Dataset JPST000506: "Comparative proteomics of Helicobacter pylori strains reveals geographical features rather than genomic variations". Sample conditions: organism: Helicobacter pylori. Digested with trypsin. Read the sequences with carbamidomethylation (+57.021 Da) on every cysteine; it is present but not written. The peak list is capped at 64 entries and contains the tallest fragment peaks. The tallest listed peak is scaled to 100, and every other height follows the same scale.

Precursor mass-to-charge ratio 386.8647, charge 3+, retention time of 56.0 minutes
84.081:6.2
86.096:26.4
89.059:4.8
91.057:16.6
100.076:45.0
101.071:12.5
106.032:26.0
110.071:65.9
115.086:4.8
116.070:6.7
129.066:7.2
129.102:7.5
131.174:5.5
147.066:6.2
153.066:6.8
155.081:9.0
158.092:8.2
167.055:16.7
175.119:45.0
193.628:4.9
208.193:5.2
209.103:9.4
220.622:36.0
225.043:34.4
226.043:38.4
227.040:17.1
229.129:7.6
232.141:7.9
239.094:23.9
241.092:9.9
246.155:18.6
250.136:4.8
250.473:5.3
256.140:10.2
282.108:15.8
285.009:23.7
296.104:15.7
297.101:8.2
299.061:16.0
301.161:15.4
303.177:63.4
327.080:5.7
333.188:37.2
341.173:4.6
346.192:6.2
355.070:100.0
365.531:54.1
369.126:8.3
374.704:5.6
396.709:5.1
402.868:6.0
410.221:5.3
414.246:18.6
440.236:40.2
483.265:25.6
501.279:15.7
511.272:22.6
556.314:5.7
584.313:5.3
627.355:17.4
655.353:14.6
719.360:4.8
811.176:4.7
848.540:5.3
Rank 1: RGSISM[+15.9949]AHAGR, probability 0.50; RGSLSM[+15.9949]AHAGR, probability 0.50
I/L variants: identical fragment masses.
Matched peaks (top candidate):
imm H: 110.071
y3+: 303.177
precursor-CH4SO+++: 365.531
y1+: 175.119
y4+: 440.236
y4++: 220.622
imm L/I: 86.096
b5-H2O+: 483.265
y5+: 511.272
b4+: 414.246
b5+: 501.279
b3+: 301.161
b7-CH4SO+: 655.353
y5++: 256.140
y1-NH3+: 158.092
y2+: 232.141
b6-CH4SO+: 584.313
b7+: 719.360